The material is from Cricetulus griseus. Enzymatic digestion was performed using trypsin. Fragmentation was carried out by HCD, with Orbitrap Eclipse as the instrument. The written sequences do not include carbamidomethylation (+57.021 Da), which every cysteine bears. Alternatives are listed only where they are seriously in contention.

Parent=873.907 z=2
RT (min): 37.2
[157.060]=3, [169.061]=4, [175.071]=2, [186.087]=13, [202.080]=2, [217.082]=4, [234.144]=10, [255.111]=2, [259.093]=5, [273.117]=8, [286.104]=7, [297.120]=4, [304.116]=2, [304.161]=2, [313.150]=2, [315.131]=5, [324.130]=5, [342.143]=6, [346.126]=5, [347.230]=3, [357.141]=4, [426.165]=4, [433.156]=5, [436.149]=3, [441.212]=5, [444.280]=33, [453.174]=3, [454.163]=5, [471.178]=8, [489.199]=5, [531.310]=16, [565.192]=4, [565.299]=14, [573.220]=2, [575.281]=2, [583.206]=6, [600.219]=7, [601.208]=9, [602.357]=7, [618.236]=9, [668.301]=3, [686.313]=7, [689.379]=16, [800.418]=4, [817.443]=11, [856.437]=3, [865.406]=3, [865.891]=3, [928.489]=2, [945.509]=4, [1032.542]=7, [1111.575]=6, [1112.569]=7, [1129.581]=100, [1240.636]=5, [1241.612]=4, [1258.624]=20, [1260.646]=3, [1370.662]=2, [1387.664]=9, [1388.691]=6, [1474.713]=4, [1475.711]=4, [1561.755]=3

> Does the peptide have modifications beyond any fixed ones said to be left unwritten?
Nope.

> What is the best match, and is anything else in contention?
ANSSEEPSQQSASPLSK [99%]

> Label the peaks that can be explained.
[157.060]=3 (internal SS-H2O), [169.061]=4 (b2-NH3+), [175.071]=2 (internal SS), [186.087]=13 (b2+), [202.080]=2 (?), [217.082]=4 (internal SE), [234.144]=10 (y2+), [255.111]=2 (b3-H2O+), [259.093]=5 (internal EE), [273.117]=8 (b3+), [286.104]=7 (internal SSE-H2O), [297.120]=4 (?), [304.116]=2 (internal SSE), [304.161]=2 (?), [313.150]=2 (internal PSQ), [315.131]=5 (?), [324.130]=5 (?), [342.143]=6 (b4-H2O+), [346.126]=5 (internal SEE), [347.230]=3 (y3+), [357.141]=4 (?), [426.165]=4 (?), [433.156]=5 (internal SSEE), [436.149]=3 (?), [441.212]=5 (internal PSQQ), [444.280]=33 (y4+), [453.174]=3 (?), [454.163]=5 (?), [471.178]=8 (b5-H2O+), [489.199]=5 (b5+), [531.310]=16 (y5+), [565.192]=4 (?), [565.299]=14 (y11++), [573.220]=2 (?), [575.281]=2 (?), [583.206]=6 (?), [600.219]=7 (b6-H2O+), [601.208]=9 (b6-NH3+), [602.357]=7 (y6+), [618.236]=9 (b6+), [668.301]=3 (?), [686.313]=7 (?), [689.379]=16 (y7+), [800.418]=4 (y8-NH3+), [817.443]=11 (y8+), [856.437]=3 (?), [865.406]=3 (p-NH3++), [865.891]=3 (?), [928.489]=2 (y9-NH3+), [945.509]=4 (y9+), [1032.542]=7 (y10+), [1111.575]=6 (y11-H2O+), [1112.569]=7 (y11-NH3+), [1129.581]=100 (y11+), [1240.636]=5 (y12-H2O+), [1241.612]=4 (y12-NH3+), [1258.624]=20 (y12+), [1260.646]=3 (?), [1370.662]=2 (y13-NH3+), [1387.664]=9 (y13+), [1388.691]=6 (?), [1474.713]=4 (y14+), [1475.711]=4 (y14+ isotope), [1561.755]=3 (y15+)

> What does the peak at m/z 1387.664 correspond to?
m/z 1387.664 = y13+; the last 13 residues (EEPSQQSASPLSK), charge 1+.